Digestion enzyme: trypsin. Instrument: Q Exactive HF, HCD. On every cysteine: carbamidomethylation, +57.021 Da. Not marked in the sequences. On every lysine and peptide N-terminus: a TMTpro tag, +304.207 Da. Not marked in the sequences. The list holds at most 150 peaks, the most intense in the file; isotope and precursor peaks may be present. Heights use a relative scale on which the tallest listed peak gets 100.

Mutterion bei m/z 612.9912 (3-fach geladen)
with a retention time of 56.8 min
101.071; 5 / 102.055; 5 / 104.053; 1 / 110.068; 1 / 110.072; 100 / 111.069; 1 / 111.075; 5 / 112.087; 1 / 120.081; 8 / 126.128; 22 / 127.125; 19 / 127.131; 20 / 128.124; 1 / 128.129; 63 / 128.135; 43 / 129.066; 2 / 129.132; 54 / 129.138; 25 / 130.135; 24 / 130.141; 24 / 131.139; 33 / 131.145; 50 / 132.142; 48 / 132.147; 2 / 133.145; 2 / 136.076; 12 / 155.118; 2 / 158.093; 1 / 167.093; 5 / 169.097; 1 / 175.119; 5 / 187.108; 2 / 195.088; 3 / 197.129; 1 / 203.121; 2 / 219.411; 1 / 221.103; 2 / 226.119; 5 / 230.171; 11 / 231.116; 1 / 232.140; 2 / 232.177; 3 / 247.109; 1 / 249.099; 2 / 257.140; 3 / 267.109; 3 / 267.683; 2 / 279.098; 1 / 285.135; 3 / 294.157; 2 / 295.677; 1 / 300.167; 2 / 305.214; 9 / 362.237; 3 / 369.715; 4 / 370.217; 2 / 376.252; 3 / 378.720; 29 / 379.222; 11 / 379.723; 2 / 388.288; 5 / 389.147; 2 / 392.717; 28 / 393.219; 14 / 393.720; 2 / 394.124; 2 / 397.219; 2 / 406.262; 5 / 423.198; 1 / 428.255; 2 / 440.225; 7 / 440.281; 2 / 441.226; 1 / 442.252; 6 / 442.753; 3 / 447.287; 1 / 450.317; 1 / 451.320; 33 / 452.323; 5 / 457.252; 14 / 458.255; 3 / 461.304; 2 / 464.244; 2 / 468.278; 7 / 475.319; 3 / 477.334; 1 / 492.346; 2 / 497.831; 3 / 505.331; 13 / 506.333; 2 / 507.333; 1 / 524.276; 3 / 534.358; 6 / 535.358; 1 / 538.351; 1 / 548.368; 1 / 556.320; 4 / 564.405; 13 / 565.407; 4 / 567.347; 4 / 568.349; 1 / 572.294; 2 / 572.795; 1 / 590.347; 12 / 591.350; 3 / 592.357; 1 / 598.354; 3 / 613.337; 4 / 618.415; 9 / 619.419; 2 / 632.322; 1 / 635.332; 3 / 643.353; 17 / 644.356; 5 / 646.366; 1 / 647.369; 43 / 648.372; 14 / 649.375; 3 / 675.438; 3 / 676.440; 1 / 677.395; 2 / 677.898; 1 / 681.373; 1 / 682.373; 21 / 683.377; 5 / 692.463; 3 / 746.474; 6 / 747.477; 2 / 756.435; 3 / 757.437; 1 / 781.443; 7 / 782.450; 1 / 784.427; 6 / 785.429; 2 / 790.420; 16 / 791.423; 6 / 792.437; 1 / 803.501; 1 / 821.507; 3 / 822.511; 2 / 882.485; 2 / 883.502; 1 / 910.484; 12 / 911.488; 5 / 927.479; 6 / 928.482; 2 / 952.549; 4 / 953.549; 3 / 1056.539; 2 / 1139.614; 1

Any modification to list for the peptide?
The answer is no.

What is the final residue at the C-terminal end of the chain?
Arginine, i.e. R.

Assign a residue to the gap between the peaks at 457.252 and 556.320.
Subtraction gives 99.068, which matches the residue mass of valine (V) (99.068).

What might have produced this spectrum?
YVDVEHFSVPQGR
Match probability: 99%

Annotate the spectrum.
ion	m/z
y1	175.119
y2	232.140
y4	457.252
y5	556.320
y6	643.353
y7	790.420
y8	927.479
y8²⁺	464.244
b1	468.278
b2	567.347
b3	682.373
b4	781.443
b5	910.484
b6²⁺	524.276
y1-NH3	158.093
y4-NH3	440.225
b8-H2O²⁺	632.322
a1	440.281
a5	882.485
internal-SV-H2O	169.097
internal-SV	187.108
internal-VP	197.129
internal-PQ	226.119
internal-EH-H2O	249.099
internal-HF-CO	257.140
internal-EH	267.109
internal-HF	285.135
imm. Q	101.071
imm. E	102.055
imm. H	110.072
imm. R-NH3	112.087
imm. F	120.081
imm. Y	136.076
whole tag	305.214
reporter	126.128
reporter	127.125
reporter	127.131
reporter	128.124
reporter	128.129
reporter	128.135
reporter	129.132
reporter	129.138
reporter	130.135
reporter	130.141
reporter	131.139
reporter	131.145
reporter	132.142
reporter	132.147
reporter	133.145
imm. H M+1	111.075
y4-NH3 M+1	441.226
y4 M+1	458.255
b2 M+1	568.349
y6 M+1	644.356
b3 M+1	683.377
b4 M+1	782.450
y7 M+1	791.423
b5 M+1	911.488
y8 M+1	928.482

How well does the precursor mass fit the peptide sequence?
The calculated m/z is 612.9903, so the error is +1.5 ppm.

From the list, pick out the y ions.
y1, y2, y4, y5, y6, y7 and y8.

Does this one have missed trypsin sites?
The peptide contains none.

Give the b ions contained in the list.
b1, b2, b3, b4, b5 and b6.